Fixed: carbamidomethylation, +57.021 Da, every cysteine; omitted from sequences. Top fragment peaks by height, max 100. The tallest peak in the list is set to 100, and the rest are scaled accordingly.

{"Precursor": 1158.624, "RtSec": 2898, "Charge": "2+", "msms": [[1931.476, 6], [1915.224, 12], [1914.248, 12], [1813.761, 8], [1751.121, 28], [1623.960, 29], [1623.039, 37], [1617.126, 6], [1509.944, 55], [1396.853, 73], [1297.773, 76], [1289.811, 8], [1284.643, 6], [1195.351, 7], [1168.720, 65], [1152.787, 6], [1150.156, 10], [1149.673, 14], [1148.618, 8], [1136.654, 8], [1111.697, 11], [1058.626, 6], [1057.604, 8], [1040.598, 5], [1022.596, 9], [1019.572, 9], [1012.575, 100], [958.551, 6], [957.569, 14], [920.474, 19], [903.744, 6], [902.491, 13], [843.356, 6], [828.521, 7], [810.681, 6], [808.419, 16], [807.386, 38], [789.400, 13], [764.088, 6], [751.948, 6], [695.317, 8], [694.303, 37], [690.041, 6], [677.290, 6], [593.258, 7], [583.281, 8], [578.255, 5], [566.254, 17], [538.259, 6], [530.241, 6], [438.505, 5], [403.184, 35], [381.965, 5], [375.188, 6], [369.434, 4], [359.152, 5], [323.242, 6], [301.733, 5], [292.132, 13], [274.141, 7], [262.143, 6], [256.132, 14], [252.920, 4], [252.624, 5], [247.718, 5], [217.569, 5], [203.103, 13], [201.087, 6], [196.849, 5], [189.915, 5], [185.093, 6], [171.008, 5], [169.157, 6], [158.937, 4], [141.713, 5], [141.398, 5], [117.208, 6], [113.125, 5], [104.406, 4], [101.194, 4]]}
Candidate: TTAEYQLLVEGVPSPRVTLDK
Confidence: 0.90
Formula: C103H170N26O34
Calculated monoisotopic mass: 2315.2373 Da
Share of listed intensity explained: 28%
Residues the ladder does not order: V9-V12, P13-L19, D20-K21
Fragment ions:
b2-H2O+: 185.09
b2+: 203.10
b3-H2O+: 256.13
y2+: 262.14
b3+: 274.14
a4+: 375.19
b4+: 403.18
b5+: 566.25
b6-NH3+: 677.29
b6+: 694.30
b7+: 807.39
b8+: 920.47
y9+: 1012.58

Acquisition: Sample organism: Homo sapiens. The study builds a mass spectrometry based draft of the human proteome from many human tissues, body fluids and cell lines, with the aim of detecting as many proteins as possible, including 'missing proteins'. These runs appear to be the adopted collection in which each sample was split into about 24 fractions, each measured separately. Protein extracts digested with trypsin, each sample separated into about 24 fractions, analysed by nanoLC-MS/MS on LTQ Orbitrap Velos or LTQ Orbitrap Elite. The experiment used HCD for fragmentation.